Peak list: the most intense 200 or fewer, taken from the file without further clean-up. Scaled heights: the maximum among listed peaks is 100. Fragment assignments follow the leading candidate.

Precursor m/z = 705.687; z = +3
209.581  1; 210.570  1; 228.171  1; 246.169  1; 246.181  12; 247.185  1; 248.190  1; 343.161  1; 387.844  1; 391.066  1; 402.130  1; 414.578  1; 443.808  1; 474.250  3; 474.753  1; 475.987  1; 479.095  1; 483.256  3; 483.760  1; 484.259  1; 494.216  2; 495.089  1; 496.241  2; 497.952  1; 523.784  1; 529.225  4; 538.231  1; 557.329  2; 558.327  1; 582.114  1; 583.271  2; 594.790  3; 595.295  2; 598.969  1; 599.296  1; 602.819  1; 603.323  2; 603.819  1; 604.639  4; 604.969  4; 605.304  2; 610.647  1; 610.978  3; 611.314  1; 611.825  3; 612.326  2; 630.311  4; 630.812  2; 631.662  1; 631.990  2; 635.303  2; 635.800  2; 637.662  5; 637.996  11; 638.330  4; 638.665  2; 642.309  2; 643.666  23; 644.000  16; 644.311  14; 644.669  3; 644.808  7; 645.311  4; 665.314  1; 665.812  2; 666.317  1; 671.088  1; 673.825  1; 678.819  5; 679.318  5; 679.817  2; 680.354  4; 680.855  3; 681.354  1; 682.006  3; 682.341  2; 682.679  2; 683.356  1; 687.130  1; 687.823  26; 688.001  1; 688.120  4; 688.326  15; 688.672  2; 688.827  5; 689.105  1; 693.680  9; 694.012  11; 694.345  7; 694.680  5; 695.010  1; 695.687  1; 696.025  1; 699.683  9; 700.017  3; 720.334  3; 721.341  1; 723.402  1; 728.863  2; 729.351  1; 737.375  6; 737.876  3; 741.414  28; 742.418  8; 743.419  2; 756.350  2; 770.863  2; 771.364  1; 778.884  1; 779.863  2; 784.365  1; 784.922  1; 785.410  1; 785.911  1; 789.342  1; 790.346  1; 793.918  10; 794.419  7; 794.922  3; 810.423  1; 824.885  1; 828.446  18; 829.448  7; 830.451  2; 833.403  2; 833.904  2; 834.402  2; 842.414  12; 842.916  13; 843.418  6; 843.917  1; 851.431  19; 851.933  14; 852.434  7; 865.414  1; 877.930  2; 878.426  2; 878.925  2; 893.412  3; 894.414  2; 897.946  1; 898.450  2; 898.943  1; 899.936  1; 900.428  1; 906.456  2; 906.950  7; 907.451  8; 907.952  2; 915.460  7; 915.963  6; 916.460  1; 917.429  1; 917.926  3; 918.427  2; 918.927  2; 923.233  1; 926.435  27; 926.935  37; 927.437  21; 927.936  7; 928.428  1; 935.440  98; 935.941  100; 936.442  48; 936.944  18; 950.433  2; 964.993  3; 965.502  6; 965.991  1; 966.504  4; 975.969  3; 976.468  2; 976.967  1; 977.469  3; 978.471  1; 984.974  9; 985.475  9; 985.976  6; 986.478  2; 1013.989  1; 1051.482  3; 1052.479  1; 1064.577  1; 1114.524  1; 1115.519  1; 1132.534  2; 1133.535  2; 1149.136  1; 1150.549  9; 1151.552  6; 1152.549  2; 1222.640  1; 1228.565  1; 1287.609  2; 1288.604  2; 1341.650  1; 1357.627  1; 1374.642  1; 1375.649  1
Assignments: y2 +VK = 246.181, y5 +PVD = 557.329, y7 +PS = 741.414, y8 +S = 828.446, y9 +H = 965.502, y9^2 = 483.256, y10 +V = 1064.577, y12 +GT = 1222.640, y12^2 = 611.825, y13^2 +H = 680.354, y14^2 +N = 737.375, y15^2 +L = 793.918, y16^2 +D = 851.431, y17^2 +Q = 915.460, y17^3 = 610.647, y18^2 +V = 964.993, y18^3 = 643.666, y19^3 +D = 682.006, b5 = 529.225, b6 +L = 642.309, b7 +N = 756.350, b8 +H = 893.412, b9 +G = 950.433, b10 +T = 1051.482, b11 +V = 1150.549, b12 +H = 1287.609, b12^2 = 644.311, b13 +S = 1374.642, b13^2 = 687.823, b15^2 +PS = 779.863, b17^2 +PV = 877.930, b18^2 +D = 935.440, b19^2 +V = 984.974, y2-H2O = 228.171, y7-H2O = 723.402, y9-H2O^2 = 474.250, y10-H2O^2 = 523.784, y12-H2O^2 = 602.819, y14-NH3^2 = 728.863, y15-NH3^2 = 785.410, y17-H2O^2 = 906.456, y17-NH3^2 = 906.950, y19-NH3^2 = 1013.989, b11-H2O = 1132.534, b12-H2O^2 = 635.303, b12-NH3^2 = 635.800, b13-H2O^2 = 678.819, b15-H2O^2 = 770.863, b18-H2O^2 = 926.435, b18-NH3^2 = 926.935, b19-H2O^2 = 975.969, a8 = 865.414, prec-H2O^3 = 699.683, int(DVQ) = 343.161, int(PSPVD) = 496.241, y2 iso1 = 247.185, y9-H2O^2 iso1 = 474.753, y9^2 iso1 = 483.760, y9^2 iso2 = 484.259, y5 iso1 = 558.327, y12^2 iso1 = 612.326, y18^3 iso1 = 644.000, b12^2 iso1 = 644.808, b12^2 iso2 = 645.311, b13-H2O^2 iso1 = 679.318, b13-H2O^2 iso2 = 679.817, y13^2 iso1 = 680.855, y13^2 iso2 = 681.354, y19^3 iso1 = 682.341, y19^3 iso2 = 682.679, b13^2 iso1 = 688.326, b13^2 iso2 = 688.827, prec-H2O^3 iso1 = 700.017, y14^2 iso1 = 737.876, y7 iso1 = 742.418, y7 iso2 = 743.419, b15-H2O^2 iso1 = 771.364, y15-NH3^2 iso1 = 785.911, y15^2 iso1 = 794.419, y15^2 iso2 = 794.922, y8 iso1 = 829.448, y8 iso2 = 830.451, y16^2 iso1 = 851.933, y16^2 iso2 = 852.434, b17^2 iso1 = 878.426, b17^2 iso2 = 878.925, b8 iso1 = 894.414, y17-NH3^2 iso1 = 907.451, y17-NH3^2 iso2 = 907.952, y17^2 iso1 = 915.963, y17^2 iso2 = 916.460, b18-NH3^2 iso1 = 927.437, b18-NH3^2 iso2 = 927.936, b18^2 iso1 = 935.941, b18^2 iso2 = 936.442, b18^2 iso3 = 936.944, y9 iso1 = 966.504, b19-H2O^2 iso1 = 976.468, b19-H2O^2 iso2 = 976.967, b19^2 iso1 = 985.475, b19^2 iso2 = 985.976, b19^2 iso3 = 986.478, b10 iso1 = 1052.479, b11-H2O iso1 = 1133.535, b11 iso1 = 1151.552, b11 iso2 = 1152.549, b12 iso1 = 1288.604, b13 iso1 = 1375.649
Sequence: ADVQDLNHGTVHSPSPVDVK
Reliability: secure, 99%
Mods: none | Chemical formula: C90H143N27O32 | Calculated mass: 2114.0392 Da | Bonds covered: 17 of 19 | Protein: L-lactate dehydrogenase 2 (ldh2, P65258) | Protein positions: 45-64 | Neutral mass: 2114.039 Da | Order taken from the database: P14-S15, P16-V17

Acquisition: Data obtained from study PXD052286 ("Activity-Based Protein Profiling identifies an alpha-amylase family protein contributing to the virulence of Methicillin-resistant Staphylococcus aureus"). The sample comes from Staphylococcus aureus. Recorded for this sample: strain: USA300 JE2; material: cells; medium: tryptic soy agar with 100 mM MgCl2; time: 24 h growth; extract: streptavidin enrichment of probe-labelled proteins. Protease for the digest: trypsin. Acquired on LTQ Orbitrap with CID.